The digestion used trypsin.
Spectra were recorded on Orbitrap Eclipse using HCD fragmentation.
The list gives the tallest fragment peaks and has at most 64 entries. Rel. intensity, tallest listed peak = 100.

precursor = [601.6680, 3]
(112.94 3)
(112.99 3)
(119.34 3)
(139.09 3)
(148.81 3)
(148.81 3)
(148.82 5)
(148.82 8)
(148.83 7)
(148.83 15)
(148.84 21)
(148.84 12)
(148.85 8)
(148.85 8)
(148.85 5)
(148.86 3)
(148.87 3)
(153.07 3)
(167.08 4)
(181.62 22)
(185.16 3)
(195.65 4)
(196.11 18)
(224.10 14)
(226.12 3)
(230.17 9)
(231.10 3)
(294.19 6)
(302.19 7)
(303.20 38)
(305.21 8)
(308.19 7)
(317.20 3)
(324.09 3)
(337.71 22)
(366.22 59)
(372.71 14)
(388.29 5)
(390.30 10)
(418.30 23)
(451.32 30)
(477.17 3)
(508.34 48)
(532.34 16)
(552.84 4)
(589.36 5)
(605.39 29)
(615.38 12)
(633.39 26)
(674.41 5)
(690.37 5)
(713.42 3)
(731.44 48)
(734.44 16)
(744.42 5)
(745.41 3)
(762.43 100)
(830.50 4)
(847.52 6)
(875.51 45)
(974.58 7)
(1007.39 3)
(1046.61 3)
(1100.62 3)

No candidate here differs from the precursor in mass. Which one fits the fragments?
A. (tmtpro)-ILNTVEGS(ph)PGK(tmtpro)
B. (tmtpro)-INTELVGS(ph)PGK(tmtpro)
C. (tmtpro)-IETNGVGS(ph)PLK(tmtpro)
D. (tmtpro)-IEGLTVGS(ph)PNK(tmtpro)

Select B ((tmtpro)-INTELVGS(ph)PGK(tmtpro)).

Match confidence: 99%
Peak assignments: y1+ 451.32, y2+ 508.34, y3+ 605.39, y3++ 303.20, b1+ 418.30, b2+ 532.34, b3+ 633.39, b4+ 762.43, b5+ 875.51, b6+ 974.58, y4-H3PO4+ 674.41, y4-H3PO4++ 337.71, y5-H3PO4+ 731.44, y5-H3PO4++ 366.22, y6-H3PO4+ 830.50, b3-H2O+ 615.38, b4-H2O+ 744.42, b4-NH3+ 745.41, b8-H3PO4+ 1100.62, a1+ 390.30, a4+ 734.44, a5+ 847.52, int TE 231.10, int VGS(ph) 324.09, tag ion 305.21